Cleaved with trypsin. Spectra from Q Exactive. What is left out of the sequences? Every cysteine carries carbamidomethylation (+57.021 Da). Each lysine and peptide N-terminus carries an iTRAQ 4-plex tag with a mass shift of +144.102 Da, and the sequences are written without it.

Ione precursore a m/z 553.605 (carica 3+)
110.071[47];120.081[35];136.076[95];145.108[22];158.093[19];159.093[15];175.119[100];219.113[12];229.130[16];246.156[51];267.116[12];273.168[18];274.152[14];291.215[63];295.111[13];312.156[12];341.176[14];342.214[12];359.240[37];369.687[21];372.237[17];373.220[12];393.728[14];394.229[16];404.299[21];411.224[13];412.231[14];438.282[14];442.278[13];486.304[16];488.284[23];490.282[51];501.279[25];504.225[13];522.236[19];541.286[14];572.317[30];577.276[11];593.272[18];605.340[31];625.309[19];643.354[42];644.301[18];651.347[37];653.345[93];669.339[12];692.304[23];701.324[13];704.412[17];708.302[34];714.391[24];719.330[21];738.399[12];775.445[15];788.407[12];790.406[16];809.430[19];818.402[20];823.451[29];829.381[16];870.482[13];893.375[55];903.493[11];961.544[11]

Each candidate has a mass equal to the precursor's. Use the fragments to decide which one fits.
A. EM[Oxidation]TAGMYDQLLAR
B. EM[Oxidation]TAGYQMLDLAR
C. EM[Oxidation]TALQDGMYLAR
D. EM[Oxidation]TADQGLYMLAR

EM[Oxidation]TADQGLYMLAR, option D.

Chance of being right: 99%
Fragment annotation: y1 175.119; y2 246.156; y3 359.240; y4 490.282; y5 653.345; y7 823.451; y7²⁺ 412.231; b1 274.152; b3 522.236; b4 593.272; b5 708.302; b7 893.375; y1-NH3 158.093; y2-NH3 229.130; y3-NH3 342.214; b3-H2O 504.225; b5-CH4SO 644.301; b7-CH4SO 829.381; int. YM-CO 267.116; int. YM 295.111; Y immonium 136.076; tag ion 145.108